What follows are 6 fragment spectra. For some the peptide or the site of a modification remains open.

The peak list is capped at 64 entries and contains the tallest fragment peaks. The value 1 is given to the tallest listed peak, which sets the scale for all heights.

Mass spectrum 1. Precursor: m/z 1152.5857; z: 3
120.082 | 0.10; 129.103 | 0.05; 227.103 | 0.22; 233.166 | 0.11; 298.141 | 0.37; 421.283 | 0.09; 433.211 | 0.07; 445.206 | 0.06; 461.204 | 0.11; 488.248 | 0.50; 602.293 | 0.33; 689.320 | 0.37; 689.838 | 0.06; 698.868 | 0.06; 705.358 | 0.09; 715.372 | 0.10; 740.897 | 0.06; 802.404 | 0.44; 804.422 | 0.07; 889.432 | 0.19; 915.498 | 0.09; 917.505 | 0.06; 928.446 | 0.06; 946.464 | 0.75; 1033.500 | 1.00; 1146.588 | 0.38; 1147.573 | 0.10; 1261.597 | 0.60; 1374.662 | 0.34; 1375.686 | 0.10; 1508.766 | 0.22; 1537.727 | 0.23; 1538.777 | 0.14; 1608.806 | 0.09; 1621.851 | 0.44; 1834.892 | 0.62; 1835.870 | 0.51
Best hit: IFN(deam)GSGKPIDNGPPILPEAYLDISGSSINPSER (confidence 0.85); or anything else (confidence 0.15)
Fragment ions:
120.082 | 0.10 <immonium F>; 129.103 | 0.05 <?>; 227.103 | 0.22 <internal-PE>; 233.166 | 0.11 <a2>; 298.141 | 0.37 <internal-PEA>; 421.283 | 0.09 <internal-PPIL>; 433.211 | 0.07 <b4>; 445.206 | 0.06 <?>; 461.204 | 0.11 <internal-PEAY>; 488.248 | 0.50 <y4>; 602.293 | 0.33 <y5>; 689.320 | 0.37 <internal-PEAYLD>; 689.838 | 0.06 <b14-17^2>; 698.868 | 0.06 <?>; 705.358 | 0.09 <b7>; 715.372 | 0.10 <y6>; 740.897 | 0.06 <?>; 802.404 | 0.44 <b8>; 804.422 | 0.07 <?>; 889.432 | 0.19 <y8>; 915.498 | 0.09 <b9>; 917.505 | 0.06 <?>; 928.446 | 0.06 <y9-18>; 946.464 | 0.75 <y9>; 1033.500 | 1.00 <y10>; 1146.588 | 0.38 <y11>; 1147.573 | 0.10 <y22-18^2>; 1261.597 | 0.60 <y12>; 1374.662 | 0.34 <y13>; 1375.686 | 0.10 <?>; 1508.766 | 0.22 <b15>; 1537.727 | 0.23 <y14>; 1538.777 | 0.14 <?>; 1608.806 | 0.09 <y15>; 1621.851 | 0.44 <b16>; 1834.892 | 0.62 <y17>; 1835.870 | 0.51 <?>

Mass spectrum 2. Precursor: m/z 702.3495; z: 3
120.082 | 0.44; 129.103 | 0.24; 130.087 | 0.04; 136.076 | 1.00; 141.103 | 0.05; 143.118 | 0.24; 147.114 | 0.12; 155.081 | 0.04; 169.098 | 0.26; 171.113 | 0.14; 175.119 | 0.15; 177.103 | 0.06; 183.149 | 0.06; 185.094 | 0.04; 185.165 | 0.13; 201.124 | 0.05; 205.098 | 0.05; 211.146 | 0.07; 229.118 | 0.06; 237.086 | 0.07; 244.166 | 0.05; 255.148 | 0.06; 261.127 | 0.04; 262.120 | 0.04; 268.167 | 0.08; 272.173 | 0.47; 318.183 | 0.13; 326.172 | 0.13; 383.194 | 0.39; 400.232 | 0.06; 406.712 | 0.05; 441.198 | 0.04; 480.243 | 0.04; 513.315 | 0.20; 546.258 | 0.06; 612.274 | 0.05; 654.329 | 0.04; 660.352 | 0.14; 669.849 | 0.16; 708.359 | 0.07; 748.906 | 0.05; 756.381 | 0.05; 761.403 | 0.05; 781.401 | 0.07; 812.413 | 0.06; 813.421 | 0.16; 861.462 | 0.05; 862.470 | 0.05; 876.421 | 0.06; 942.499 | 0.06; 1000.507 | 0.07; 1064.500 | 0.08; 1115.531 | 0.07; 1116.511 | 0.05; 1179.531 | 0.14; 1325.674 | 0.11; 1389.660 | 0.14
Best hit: GIYPAVDPLDSTS(fo)TM(ox)LQPR (confidence 0.80); or anything else (confidence 0.20)
Fragment ions:
120.082 | 0.44 <?>; 129.103 | 0.24 <?>; 130.087 | 0.04 <?>; 136.076 | 1.00 <immonium Y>; 141.103 | 0.05 <internal-PA-28>; 143.118 | 0.24 <a2>; 147.114 | 0.12 <?>; 155.081 | 0.04 <?>; 169.098 | 0.26 <internal-PA>; 171.113 | 0.14 <b2>; 175.119 | 0.15 <y1>; 177.103 | 0.06 <?>; 183.149 | 0.06 <internal-PL-28>; 185.094 | 0.04 <?>; 185.165 | 0.13 <?>; 201.124 | 0.05 <internal-LD-28>; 205.098 | 0.05 <?>; 211.146 | 0.07 <internal-PL>; 229.118 | 0.06 <internal-LD>; 237.086 | 0.07 <?>; 244.166 | 0.05 <?>; 255.148 | 0.06 <y2-17>; 261.127 | 0.04 <internal-M(ox)L>; 262.120 | 0.04 <?>; 268.167 | 0.08 <internal-PAV>; 272.173 | 0.47 <y2>; 318.183 | 0.13 <?>; 326.172 | 0.13 <internal-DPL>; 383.194 | 0.39 <internal-PAVD>; 400.232 | 0.06 <y3>; 406.712 | 0.05 <?>; 441.198 | 0.04 <internal-DPLD>; 480.243 | 0.04 <y8-18^2>; 513.315 | 0.20 <y4>; 546.258 | 0.06 <?>; 612.274 | 0.05 <?>; 654.329 | 0.04 <?>; 660.352 | 0.14 <y5>; 669.849 | 0.16 <?>; 708.359 | 0.07 <?>; 748.906 | 0.05 <?>; 756.381 | 0.05 <?>; 761.403 | 0.05 <y6>; 781.401 | 0.07 <?>; 812.413 | 0.06 <?>; 813.421 | 0.16 <b8>; 861.462 | 0.05 <?>; 862.470 | 0.05 <?>; 876.421 | 0.06 <y7>; 942.499 | 0.06 <?>; 1000.507 | 0.07 <y9-64>; 1064.500 | 0.08 <y9>; 1115.531 | 0.07 <y10-64>; 1116.511 | 0.05 <?>; 1179.531 | 0.14 <y10>; 1325.674 | 0.11 <y12-64>; 1389.660 | 0.14 <y12>

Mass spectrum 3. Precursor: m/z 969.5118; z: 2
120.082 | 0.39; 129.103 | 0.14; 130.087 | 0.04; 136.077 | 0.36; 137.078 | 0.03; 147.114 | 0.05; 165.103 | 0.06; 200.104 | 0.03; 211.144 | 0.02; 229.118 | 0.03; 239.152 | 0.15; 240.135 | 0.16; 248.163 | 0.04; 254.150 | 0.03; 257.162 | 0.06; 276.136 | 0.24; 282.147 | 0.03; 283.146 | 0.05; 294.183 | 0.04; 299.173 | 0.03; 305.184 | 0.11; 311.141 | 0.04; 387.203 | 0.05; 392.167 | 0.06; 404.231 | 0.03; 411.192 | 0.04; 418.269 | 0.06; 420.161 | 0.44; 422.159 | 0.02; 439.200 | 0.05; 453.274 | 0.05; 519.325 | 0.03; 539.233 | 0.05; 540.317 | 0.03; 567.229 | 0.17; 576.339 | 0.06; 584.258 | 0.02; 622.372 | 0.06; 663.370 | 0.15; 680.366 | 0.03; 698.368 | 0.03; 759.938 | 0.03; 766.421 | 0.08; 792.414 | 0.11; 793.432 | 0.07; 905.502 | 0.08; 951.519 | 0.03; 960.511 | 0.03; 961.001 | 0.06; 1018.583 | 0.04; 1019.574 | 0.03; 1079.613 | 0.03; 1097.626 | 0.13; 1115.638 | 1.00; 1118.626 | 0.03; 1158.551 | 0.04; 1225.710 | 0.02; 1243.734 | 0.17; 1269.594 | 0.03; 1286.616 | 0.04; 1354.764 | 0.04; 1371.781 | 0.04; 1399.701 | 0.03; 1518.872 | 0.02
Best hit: C(pyrocam)LYFQKPLLESGTLGTK (confidence 0.70); or anything else (confidence 0.30)
Fragment ions:
120.082 | 0.39 <immonium F>; 129.103 | 0.14 <y1-18>; 130.087 | 0.04 <y1-17>; 136.077 | 0.36 <immonium Y>; 137.078 | 0.03 <?>; 147.114 | 0.05 <y1>; 165.103 | 0.06 <?>; 200.104 | 0.03 <?>; 211.144 | 0.02 <internal-PL>; 229.118 | 0.03 <?>; 239.152 | 0.15 <?>; 240.135 | 0.16 <?>; 248.163 | 0.04 <y2>; 254.150 | 0.03 <?>; 257.162 | 0.06 <internal-QK>; 276.136 | 0.24 <internal-FQ>; 282.147 | 0.03 <?>; 283.146 | 0.05 <internal-YF-28>; 294.183 | 0.04 <?>; 299.173 | 0.03 <?>; 305.184 | 0.11 <y3>; 311.141 | 0.04 <internal-YF>; 387.203 | 0.05 <?>; 392.167 | 0.06 <a3>; 404.231 | 0.03 <internal-FQK>; 411.192 | 0.04 <?>; 418.269 | 0.06 <y4>; 420.161 | 0.44 <b3>; 422.159 | 0.02 <?>; 439.200 | 0.05 <internal-YFQ>; 453.274 | 0.05 <internal-PLLE>; 519.325 | 0.03 <?>; 539.233 | 0.05 <a4>; 540.317 | 0.03 <?>; 567.229 | 0.17 <b4>; 576.339 | 0.06 <y6>; 584.258 | 0.02 <?>; 622.372 | 0.06 <y12^2>; 663.370 | 0.15 <y7>; 680.366 | 0.03 <?>; 698.368 | 0.03 <?>; 759.938 | 0.03 <y14^2>; 766.421 | 0.08 <?>; 792.414 | 0.11 <y8>; 793.432 | 0.07 <?>; 905.502 | 0.08 <y9>; 951.519 | 0.03 <?>; 960.511 | 0.03 <precursor-18^2>; 961.001 | 0.06 <precursor-17^2>; 1018.583 | 0.04 <y10>; 1019.574 | 0.03 <?>; 1079.613 | 0.03 <?>; 1097.626 | 0.13 <y11-18>; 1115.638 | 1.00 <y11>; 1118.626 | 0.03 <?>; 1158.551 | 0.04 <?>; 1225.710 | 0.02 <y12-18>; 1243.734 | 0.17 <y12>; 1269.594 | 0.03 <?>; 1286.616 | 0.04 <?>; 1354.764 | 0.04 <y13-17>; 1371.781 | 0.04 <y13>; 1399.701 | 0.03 <?>; 1518.872 | 0.02 <y14>

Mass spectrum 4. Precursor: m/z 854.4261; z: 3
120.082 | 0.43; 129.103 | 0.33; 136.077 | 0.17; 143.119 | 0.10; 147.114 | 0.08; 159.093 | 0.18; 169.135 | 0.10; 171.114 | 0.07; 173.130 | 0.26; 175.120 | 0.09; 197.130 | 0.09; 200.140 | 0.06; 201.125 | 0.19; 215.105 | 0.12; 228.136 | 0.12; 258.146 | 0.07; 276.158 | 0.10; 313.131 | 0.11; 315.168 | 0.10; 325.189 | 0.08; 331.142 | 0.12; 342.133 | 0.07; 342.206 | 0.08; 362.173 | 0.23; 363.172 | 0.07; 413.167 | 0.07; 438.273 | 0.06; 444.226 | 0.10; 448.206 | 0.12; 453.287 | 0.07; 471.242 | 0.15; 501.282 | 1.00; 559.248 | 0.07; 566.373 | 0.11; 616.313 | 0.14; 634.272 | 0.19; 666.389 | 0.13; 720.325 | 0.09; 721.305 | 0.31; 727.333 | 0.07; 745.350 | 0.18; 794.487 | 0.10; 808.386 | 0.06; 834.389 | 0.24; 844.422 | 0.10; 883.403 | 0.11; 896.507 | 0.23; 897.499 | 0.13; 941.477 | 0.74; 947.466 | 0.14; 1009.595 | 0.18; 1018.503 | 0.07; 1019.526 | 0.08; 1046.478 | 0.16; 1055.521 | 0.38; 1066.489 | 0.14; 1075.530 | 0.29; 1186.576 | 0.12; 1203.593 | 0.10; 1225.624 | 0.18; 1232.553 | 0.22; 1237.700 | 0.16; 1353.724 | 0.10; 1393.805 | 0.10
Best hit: SINPDEAVAYGAAVQGAILSGEGN(deam)EK (confidence 0.98)
Fragment ions:
120.082 | 0.43 <?>; 129.103 | 0.33 <y1-18>; 136.077 | 0.17 <immonium Y>; 143.119 | 0.10 <?>; 147.114 | 0.08 <y1>; 159.093 | 0.18 <?>; 169.135 | 0.10 <?>; 171.114 | 0.07 <?>; 173.130 | 0.26 <a2>; 175.120 | 0.09 <?>; 197.130 | 0.09 <?>; 200.140 | 0.06 <?>; 201.125 | 0.19 <b2>; 215.105 | 0.12 <?>; 228.136 | 0.12 <?>; 258.146 | 0.07 <y2-18>; 276.158 | 0.10 <y2>; 313.131 | 0.11 <?>; 315.168 | 0.10 <b3>; 325.189 | 0.08 <internal-INP>; 331.142 | 0.12 <?>; 342.133 | 0.07 <internal-PDE>; 342.206 | 0.08 <?>; 362.173 | 0.23 <?>; 363.172 | 0.07 <?>; 413.167 | 0.07 <internal-PDEA>; 438.273 | 0.06 <?>; 444.226 | 0.10 <?>; 448.206 | 0.12 <y4>; 453.287 | 0.07 <?>; 471.242 | 0.15 <?>; 501.282 | 1.00 <?>; 559.248 | 0.07 <?>; 566.373 | 0.11 <?>; 616.313 | 0.14 <?>; 634.272 | 0.19 <y6>; 666.389 | 0.13 <?>; 720.325 | 0.09 <?>; 721.305 | 0.31 <y7>; 727.333 | 0.07 <b7>; 745.350 | 0.18 <?>; 794.487 | 0.10 <?>; 808.386 | 0.06 <b8-18>; 834.389 | 0.24 <y8>; 844.422 | 0.10 <?>; 883.403 | 0.11 <?>; 896.507 | 0.23 <?>; 897.499 | 0.13 <?>; 941.477 | 0.74 <?>; 947.466 | 0.14 <y9>; 1009.595 | 0.18 <?>; 1018.503 | 0.07 <y10>; 1019.526 | 0.08 <?>; 1046.478 | 0.16 <?>; 1055.521 | 0.38 <?>; 1066.489 | 0.14 <?>; 1075.530 | 0.29 <y11>; 1186.576 | 0.12 <y12-17>; 1203.593 | 0.10 <y12>; 1225.624 | 0.18 <?>; 1232.553 | 0.22 <?>; 1237.700 | 0.16 <?>; 1353.724 | 0.10 <?>; 1393.805 | 0.10 <?>

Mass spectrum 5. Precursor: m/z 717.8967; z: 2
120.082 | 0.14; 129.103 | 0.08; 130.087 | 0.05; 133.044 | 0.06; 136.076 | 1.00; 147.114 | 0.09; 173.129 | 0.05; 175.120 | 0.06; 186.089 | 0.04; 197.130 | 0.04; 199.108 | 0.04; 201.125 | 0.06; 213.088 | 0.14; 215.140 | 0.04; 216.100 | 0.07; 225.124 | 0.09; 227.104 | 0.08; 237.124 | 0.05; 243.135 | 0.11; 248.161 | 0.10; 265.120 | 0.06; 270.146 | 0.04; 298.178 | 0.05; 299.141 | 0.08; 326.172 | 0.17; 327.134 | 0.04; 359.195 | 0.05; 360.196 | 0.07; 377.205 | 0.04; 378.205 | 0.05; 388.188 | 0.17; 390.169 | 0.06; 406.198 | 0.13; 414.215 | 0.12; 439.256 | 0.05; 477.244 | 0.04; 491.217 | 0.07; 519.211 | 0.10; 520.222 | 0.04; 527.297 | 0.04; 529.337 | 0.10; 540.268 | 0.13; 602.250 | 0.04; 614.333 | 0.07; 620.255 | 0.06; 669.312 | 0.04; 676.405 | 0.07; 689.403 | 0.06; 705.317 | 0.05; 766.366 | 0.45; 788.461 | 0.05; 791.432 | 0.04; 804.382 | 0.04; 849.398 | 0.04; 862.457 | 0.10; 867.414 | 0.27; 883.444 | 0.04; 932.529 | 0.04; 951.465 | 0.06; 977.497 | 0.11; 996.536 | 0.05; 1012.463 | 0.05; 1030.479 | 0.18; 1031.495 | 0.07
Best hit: S(fo)PLLLQM(ox)NPIHK (confidence 0.25); or (fo)-SPLLLQM(ox)NPIHK (confidence 0.10); or anything else (confidence 0.65)
Fragment ions under the best match:
120.082 | 0.14 <?>; 129.103 | 0.08 <y1-18>; 130.087 | 0.05 <y1-17>; 133.044 | 0.06 <?>; 136.076 | 1.00 <?>; 147.114 | 0.09 <y1>; 173.129 | 0.05 <?>; 175.120 | 0.06 <?>; 186.089 | 0.04 <?>; 197.130 | 0.04 <?>; 199.108 | 0.04 <?>; 201.125 | 0.06 <?>; 213.088 | 0.14 <b2>; 215.140 | 0.04 <?>; 216.100 | 0.07 <?>; 225.124 | 0.09 <?>; 227.104 | 0.08 <?>; 237.124 | 0.05 <?>; 243.135 | 0.11 <?>; 248.161 | 0.10 <?>; 265.120 | 0.06 <?>; 270.146 | 0.04 <?>; 298.178 | 0.05 <a3>; 299.141 | 0.08 <?>; 326.172 | 0.17 <b3>; 327.134 | 0.04 <?>; 359.195 | 0.05 <?>; 360.196 | 0.07 <?>; 377.205 | 0.04 <?>; 378.205 | 0.05 <?>; 388.188 | 0.17 <?>; 390.169 | 0.06 <?>; 406.198 | 0.13 <?>; 414.215 | 0.12 <?>; 439.256 | 0.05 <b4>; 477.244 | 0.04 <?>; 491.217 | 0.07 <?>; 519.211 | 0.10 <?>; 520.222 | 0.04 <?>; 527.297 | 0.04 <?>; 529.337 | 0.10 <?>; 540.268 | 0.13 <?>; 602.250 | 0.04 <?>; 614.333 | 0.07 <?>; 620.255 | 0.06 <?>; 669.312 | 0.04 <?>; 676.405 | 0.07 <?>; 689.403 | 0.06 <?>; 705.317 | 0.05 <?>; 766.366 | 0.45 <?>; 788.461 | 0.05 <?>; 791.432 | 0.04 <?>; 804.382 | 0.04 <?>; 849.398 | 0.04 <?>; 862.457 | 0.10 <?>; 867.414 | 0.27 <?>; 883.444 | 0.04 <y7>; 932.529 | 0.04 <y8-64>; 951.465 | 0.06 <?>; 977.497 | 0.11 <?>; 996.536 | 0.05 <y8>; 1012.463 | 0.05 <?>; 1030.479 | 0.18 <?>; 1031.495 | 0.07 <?>

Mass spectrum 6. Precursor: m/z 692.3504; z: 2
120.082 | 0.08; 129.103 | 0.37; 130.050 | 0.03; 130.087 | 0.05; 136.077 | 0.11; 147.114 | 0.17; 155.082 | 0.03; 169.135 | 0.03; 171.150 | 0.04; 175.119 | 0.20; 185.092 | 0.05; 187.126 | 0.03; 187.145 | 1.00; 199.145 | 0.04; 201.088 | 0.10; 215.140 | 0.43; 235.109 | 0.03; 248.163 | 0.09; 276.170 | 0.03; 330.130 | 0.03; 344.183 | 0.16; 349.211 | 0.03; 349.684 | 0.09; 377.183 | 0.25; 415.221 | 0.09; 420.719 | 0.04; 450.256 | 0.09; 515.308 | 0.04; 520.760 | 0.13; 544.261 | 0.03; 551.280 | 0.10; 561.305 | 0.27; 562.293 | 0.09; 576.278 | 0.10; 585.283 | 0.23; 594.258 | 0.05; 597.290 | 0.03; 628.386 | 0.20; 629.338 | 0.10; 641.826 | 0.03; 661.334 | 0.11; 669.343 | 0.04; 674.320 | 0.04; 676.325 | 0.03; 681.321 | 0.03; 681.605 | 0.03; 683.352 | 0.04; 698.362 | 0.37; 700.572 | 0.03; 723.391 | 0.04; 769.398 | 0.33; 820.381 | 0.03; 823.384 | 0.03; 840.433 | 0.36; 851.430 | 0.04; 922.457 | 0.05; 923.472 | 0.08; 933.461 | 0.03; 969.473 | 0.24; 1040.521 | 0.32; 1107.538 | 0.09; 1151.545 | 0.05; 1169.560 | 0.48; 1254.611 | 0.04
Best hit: TIEAEAAHGT(fo)VTR (confidence 0.75); or TIEAEAAHGTVT(fo)R (confidence 0.10); or anything else (confidence 0.15)
Fragment ions under the best match:
120.082 | 0.08 <?>; 129.103 | 0.37 <?>; 130.050 | 0.03 <?>; 130.087 | 0.05 <?>; 136.077 | 0.11 <?>; 147.114 | 0.17 <?>; 155.082 | 0.03 <?>; 169.135 | 0.03 <?>; 171.150 | 0.04 <?>; 175.119 | 0.20 <y1>; 185.092 | 0.05 <?>; 187.126 | 0.03 <?>; 187.145 | 1.00 <a2>; 199.145 | 0.04 <?>; 201.088 | 0.10 <internal-EA>; 215.140 | 0.43 <b2>; 235.109 | 0.03 <?>; 248.163 | 0.09 <?>; 276.170 | 0.03 <y2>; 330.130 | 0.03 <internal-EAE>; 344.183 | 0.16 <b3>; 349.211 | 0.03 <?>; 349.684 | 0.09 <y6^2>; 377.183 | 0.25 <?>; 415.221 | 0.09 <b4>; 420.719 | 0.04 <y8^2>; 450.256 | 0.09 <?>; 515.308 | 0.04 <?>; 520.760 | 0.13 <y10^2>; 544.261 | 0.03 <b5>; 551.280 | 0.10 <?>; 561.305 | 0.27 <y5>; 562.293 | 0.09 <?>; 576.278 | 0.10 <y11-18^2>; 585.283 | 0.23 <y11^2>; 594.258 | 0.05 <?>; 597.290 | 0.03 <b6-18>; 628.386 | 0.20 <?>; 629.338 | 0.10 <?>; 641.826 | 0.03 <y12^2>; 661.334 | 0.11 <?>; 669.343 | 0.04 <?>; 674.320 | 0.04 <?>; 676.325 | 0.03 <?>; 681.321 | 0.03 <y6-17>; 681.605 | 0.03 <?>; 683.352 | 0.04 <precursor-18^2>; 698.362 | 0.37 <y6>; 700.572 | 0.03 <?>; 723.391 | 0.04 <?>; 769.398 | 0.33 <y7>; 820.381 | 0.03 <?>; 823.384 | 0.03 <b8>; 840.433 | 0.36 <y8>; 851.430 | 0.04 <?>; 922.457 | 0.05 <?>; 923.472 | 0.08 <?>; 933.461 | 0.03 <?>; 969.473 | 0.24 <y9>; 1040.521 | 0.32 <y10>; 1107.538 | 0.09 <?>; 1151.545 | 0.05 <y11-18>; 1169.560 | 0.48 <y11>; 1254.611 | 0.04 <?>

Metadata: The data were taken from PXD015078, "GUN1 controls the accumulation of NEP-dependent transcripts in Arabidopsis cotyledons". The biological material was derived from Arabidopsis thaliana. Protein digestion was performed with trypsin. Analysis was carried out on Q Exactive.